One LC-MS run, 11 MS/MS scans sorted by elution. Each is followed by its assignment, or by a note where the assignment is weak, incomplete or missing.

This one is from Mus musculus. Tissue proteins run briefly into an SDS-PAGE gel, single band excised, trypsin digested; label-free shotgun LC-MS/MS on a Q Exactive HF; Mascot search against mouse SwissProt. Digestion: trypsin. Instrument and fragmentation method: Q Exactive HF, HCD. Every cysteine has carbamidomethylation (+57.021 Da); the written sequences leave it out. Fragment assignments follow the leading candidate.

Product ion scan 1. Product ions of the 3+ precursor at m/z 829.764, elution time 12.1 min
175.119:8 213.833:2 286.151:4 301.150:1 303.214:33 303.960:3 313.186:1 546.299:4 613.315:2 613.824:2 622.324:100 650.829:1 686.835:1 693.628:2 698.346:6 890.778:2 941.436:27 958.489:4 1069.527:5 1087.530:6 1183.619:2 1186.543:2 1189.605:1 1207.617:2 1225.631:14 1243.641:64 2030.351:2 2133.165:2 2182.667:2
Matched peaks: none made
Suggested sequence: unidentified

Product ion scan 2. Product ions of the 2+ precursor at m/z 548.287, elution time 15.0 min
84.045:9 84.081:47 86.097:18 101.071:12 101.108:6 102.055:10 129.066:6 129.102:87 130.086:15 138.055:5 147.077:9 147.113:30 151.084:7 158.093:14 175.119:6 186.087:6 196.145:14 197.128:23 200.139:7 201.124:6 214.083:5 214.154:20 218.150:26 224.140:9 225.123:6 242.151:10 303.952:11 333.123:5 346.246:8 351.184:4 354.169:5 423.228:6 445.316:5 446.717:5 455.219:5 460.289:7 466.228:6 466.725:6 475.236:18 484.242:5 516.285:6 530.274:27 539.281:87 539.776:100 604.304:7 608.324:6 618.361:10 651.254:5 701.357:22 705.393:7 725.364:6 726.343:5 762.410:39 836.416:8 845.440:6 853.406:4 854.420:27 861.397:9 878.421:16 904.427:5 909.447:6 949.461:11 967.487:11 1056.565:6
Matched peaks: 147.113 y1; 218.150 y2; 346.246 y3; 445.316 y4; 854.420 y7; 242.151 b2; 651.254 b5; 878.421 b7; 949.461 b8; 475.236 b8++; 129.102 y1-H2O; 130.086 y1-NH3; 200.139 y2-H2O; 201.124 y2-NH3; 836.416 y7-H2O; 224.140 b2-H2O; 225.123 b2-NH3; 354.169 b3-NH3; 861.397 b7-NH3; 466.228 b8-H2O++; 466.725 b8-NH3++; 101.071 a1; 214.154 a2; 539.281 prec-H2O++; 539.776 prec-NH3++; 84.045 imm. E-H2O; 84.081 imm. K-NH3; 86.097 imm. L/I; 101.108 imm. K; 102.055 imm. E
Suggested sequence: QLEEEVKAK + a sodium ion in place of a proton (+21.982 Da) (site open)
Confidence: probable

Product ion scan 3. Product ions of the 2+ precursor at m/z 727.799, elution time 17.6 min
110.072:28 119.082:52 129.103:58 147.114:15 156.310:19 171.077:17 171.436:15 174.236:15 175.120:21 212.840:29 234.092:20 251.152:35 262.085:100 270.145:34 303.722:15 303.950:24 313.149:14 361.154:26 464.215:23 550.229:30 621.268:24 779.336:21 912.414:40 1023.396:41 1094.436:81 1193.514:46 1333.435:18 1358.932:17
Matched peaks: none made
Suggested sequence: no peptide assigned

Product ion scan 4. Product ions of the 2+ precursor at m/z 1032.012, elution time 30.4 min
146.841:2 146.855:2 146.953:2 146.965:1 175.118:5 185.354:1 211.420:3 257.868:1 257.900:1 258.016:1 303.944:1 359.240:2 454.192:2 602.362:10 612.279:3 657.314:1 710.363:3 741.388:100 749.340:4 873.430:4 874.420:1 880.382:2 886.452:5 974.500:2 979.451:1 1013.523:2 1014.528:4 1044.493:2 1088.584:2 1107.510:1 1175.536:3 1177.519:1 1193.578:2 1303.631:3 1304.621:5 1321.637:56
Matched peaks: none made
Suggested sequence: no peptide assigned

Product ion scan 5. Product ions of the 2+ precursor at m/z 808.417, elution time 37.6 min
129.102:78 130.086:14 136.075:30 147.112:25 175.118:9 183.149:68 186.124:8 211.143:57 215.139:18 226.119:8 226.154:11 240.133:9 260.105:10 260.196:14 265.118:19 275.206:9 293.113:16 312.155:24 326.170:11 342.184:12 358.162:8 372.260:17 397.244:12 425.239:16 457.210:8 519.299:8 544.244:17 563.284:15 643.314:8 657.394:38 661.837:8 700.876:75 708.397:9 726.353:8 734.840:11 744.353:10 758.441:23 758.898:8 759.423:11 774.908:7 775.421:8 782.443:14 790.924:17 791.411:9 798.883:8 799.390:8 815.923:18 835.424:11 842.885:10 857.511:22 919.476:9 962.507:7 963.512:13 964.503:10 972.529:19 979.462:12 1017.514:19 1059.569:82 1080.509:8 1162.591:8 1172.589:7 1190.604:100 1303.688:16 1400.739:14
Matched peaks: 147.112 y1; 275.206 y2; 372.260 y3; 657.394 y6; 758.441 y7; 857.511 y8; 972.529 y9; 1059.569 y10; 1190.604 y11; 1303.688 y12; 1400.739 y13; 700.876 y13++; 312.155 b3; 425.239 b4; 643.314 b6; 129.102 y1-H2O; 130.086 y1-NH3; 1172.589 y11-H2O; 726.353 b14-NH3++; 397.244 a4; 183.149 PI-CO internal; 211.143 PI internal; 226.154 PK internal; 326.170 DPI internal; 342.184 PIM internal; 457.210 DPIM internal; 544.244 PIMSD internal
Suggested sequence: VDPIMSDVTPTSPKK selected as M+1
Confidence: probable
Chemical formula: C70H119N17O24S

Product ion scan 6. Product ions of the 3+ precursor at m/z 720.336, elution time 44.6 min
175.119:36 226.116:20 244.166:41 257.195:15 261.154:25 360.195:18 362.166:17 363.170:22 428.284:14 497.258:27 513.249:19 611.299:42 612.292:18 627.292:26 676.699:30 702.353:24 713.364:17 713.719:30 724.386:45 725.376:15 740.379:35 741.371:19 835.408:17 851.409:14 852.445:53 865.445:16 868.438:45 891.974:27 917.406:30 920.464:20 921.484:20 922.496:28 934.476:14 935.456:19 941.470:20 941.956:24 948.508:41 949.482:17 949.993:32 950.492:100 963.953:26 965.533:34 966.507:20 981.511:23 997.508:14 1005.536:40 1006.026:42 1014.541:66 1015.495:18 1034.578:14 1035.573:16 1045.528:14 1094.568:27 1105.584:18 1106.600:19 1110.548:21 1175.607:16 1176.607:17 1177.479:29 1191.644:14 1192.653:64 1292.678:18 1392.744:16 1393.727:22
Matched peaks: 175.119 y1; 360.195 y3; 497.258 y4; 611.299 y5; 724.386 y6; 852.445 y7; 965.533 y8; 1094.568 y9; 941.956 y16++; 835.408 y7-NH3; 948.508 y8-NH3
Suggested sequence: KM(ox)EGDLNEMEIQLNHANR selected as M+1
Confidence: likely
Alternative assignments: KMEGDLNEMEIQLNHSNR selected as M+1 - unlikely
More than one peptide fits the precursor and some of the fragments.

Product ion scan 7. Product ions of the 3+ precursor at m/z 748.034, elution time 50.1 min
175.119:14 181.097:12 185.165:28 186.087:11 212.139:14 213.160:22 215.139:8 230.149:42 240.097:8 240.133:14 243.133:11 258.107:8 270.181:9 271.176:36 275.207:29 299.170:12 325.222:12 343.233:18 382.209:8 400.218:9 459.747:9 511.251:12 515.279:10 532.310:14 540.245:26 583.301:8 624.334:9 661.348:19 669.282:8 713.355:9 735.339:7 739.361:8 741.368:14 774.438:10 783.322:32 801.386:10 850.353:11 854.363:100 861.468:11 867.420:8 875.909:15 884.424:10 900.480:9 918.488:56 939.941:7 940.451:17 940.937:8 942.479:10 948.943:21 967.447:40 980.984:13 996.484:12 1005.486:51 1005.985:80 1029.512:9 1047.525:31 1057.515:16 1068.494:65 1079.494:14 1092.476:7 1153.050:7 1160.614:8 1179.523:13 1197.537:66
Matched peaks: none made
Suggested sequence: no confident match

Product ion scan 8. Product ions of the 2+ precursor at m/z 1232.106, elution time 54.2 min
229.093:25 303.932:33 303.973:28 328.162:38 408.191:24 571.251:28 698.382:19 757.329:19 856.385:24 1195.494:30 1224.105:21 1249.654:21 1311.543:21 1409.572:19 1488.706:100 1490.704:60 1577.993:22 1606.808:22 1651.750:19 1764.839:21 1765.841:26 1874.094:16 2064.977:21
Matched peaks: 408.191 y3; 571.251 y4; 757.329 y6; 856.385 y7; 1195.494 y10; 1409.572 y12; 1651.750 y14; 1764.839 y15; 229.093 b2; 328.162 b3; 698.382 b7; 1606.808 b15; 1765.841 y15 isotope
Suggested sequence: NNVASLVINKVDHSDVGEYTCK selected as M+1
Confidence: probable
Chemical formula: C104H168N30O37S

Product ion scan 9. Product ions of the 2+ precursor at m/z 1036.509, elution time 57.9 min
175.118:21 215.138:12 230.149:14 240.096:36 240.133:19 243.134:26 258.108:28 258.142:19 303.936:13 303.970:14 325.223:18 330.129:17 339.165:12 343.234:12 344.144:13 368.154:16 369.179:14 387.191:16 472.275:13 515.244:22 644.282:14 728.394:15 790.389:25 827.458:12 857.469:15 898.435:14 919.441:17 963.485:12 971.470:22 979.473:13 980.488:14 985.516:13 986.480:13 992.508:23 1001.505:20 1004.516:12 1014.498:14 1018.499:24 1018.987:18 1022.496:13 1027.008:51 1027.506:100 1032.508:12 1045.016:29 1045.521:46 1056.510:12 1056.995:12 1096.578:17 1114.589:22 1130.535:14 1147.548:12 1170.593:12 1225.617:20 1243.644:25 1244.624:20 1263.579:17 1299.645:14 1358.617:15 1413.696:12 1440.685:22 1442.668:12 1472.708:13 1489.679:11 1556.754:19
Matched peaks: none made
Suggested sequence: unassigned

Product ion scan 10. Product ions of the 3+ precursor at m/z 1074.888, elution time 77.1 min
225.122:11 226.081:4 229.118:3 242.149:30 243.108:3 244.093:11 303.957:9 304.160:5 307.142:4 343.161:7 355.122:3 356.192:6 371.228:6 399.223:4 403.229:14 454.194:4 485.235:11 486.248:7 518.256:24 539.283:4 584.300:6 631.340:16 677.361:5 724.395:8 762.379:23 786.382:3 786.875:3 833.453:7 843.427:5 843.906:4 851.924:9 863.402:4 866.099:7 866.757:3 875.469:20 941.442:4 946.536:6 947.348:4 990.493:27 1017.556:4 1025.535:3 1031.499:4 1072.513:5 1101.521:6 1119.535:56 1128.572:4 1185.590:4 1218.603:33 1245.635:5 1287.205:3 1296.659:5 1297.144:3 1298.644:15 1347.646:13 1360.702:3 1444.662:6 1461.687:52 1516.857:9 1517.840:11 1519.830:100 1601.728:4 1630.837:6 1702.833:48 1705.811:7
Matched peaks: none made
Suggested sequence: none found

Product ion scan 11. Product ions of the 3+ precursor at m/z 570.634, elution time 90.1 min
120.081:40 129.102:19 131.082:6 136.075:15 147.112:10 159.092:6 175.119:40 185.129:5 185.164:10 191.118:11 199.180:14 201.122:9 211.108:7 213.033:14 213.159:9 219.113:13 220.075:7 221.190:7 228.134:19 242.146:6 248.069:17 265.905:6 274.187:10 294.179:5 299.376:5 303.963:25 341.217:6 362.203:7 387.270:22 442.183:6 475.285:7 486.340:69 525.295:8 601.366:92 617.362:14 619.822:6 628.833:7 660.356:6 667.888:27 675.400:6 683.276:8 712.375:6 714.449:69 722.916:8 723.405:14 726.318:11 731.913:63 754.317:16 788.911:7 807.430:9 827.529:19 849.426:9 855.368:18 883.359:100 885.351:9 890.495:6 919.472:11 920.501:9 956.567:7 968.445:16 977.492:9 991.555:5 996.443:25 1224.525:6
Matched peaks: none made
Suggested sequence: not identified